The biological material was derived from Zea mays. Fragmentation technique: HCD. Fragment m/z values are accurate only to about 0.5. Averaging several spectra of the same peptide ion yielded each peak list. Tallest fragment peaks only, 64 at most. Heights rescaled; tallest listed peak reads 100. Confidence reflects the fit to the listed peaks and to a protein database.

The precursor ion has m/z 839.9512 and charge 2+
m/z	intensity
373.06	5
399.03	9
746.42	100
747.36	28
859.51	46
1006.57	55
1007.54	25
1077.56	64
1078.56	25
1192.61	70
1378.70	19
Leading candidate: SVNWDAFLPLLFTR
How sure: 99%
Formula: C81H119N19O20; Explained intensity: 97%
Fragment ions:
m/z 746.42: y6
m/z 859.51: y7
m/z 1006.57: y8
m/z 1077.56: y9
m/z 1192.61: y10
m/z 1378.70: y11
m/z 747.36: y6 13C
m/z 1007.54: y8 13C
m/z 1078.56: y9 13C